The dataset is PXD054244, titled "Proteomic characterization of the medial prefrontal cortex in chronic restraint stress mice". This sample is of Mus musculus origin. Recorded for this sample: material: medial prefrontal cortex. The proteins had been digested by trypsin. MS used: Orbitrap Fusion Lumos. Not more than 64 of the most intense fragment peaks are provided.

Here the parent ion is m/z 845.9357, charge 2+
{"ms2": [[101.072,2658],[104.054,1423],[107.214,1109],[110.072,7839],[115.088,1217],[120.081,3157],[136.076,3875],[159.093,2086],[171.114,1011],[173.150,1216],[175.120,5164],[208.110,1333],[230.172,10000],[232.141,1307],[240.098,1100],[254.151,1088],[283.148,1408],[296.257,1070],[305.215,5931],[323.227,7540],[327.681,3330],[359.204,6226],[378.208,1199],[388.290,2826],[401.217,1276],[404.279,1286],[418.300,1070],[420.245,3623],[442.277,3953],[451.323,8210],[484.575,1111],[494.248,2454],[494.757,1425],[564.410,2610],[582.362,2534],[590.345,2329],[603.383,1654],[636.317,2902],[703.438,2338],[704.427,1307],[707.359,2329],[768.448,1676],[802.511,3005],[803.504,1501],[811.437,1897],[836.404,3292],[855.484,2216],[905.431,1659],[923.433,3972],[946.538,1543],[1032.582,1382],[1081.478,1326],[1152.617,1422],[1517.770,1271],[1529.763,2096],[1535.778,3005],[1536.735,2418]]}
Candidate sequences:
1. (tmtpro)-DSEAESWMK(tmtpro) (near certain, 99%)
Theoretical neutral mass: 1689.8529 Da | Precursor error: +2.3 ppm | Matched intensity: 28% | Bonds covered: 7 of 8 | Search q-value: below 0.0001 | Protein's organism: Mus musculus | Residues the ladder does not order: S2-E3
Assigned peaks: 104.054 -> imm. M; 159.093 -> imm. W; 305.215 -> cleaved tag; 420.245 -> b1; 451.323 -> y1; 582.362 -> y2; 636.317 -> b3; 707.359 -> b4; 768.448 -> y3; 836.404 -> b5; 855.484 -> y4; 905.431 -> b6-H2O; 923.433 -> b6